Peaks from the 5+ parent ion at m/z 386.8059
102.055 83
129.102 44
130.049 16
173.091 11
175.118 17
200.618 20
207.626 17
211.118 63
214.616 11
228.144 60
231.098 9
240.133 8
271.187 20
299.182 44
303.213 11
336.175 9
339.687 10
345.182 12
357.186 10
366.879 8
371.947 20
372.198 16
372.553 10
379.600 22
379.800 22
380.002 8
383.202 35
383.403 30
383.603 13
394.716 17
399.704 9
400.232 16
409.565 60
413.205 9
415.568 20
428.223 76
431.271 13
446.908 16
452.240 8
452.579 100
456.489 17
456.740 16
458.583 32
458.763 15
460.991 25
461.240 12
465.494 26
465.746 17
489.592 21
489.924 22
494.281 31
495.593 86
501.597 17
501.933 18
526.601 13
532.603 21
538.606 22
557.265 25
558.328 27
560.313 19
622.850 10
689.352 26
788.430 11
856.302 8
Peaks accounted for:
- 102.055: imm(E)
- 428.223: b(4)
- 211.118: b(2)-17
- 228.144: b(2)
- 299.182: b(3)
- 383.202: precursor-18^5
- 458.583: y(11)^3
- 494.281: y(8)^2
- 383.403: precursor-17^5
- 558.328: y(9)^2
- 689.352: y(5)
- 557.265: b(5)
- 271.187: a(3)
- 415.568: y(10)^3
- 560.313: y(4)
- 501.933: y(12)^3+i
- 207.626: y(3)-17^2
- 175.118: y(1)
- 501.597: y(12)^3
- 394.716: y(6)^2
- 400.232: a(4)
- 458.763: y(7)^2
- 383.603: precursor-17^5+i
- 431.271: y(3)
- 345.182: y(5)^2
- 303.213: y(2)
- 214.616: b(4)^2
- 788.430: y(6)
- 372.553: y(9)^3
- 622.850: y(10)^2
- 357.186: internal-RAE
- 336.175: y(5)-18^2
Candidates:
1) ARAEEEEKAKVEEQKR (0.99)
Modifications: none; Precursor mass error: +0.8 ppm; Explained intensity: 53%; Protein's organism: Homo sapiens; Measured neutral mass: 1928.993 Da; Stretches of unproven order: A1-R2

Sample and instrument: Source species: Homo sapiens. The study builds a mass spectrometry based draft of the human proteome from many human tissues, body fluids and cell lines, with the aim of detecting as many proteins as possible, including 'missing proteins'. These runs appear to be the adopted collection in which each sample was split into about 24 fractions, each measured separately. Protease used: trypsin. Fragmentation was done with HCD.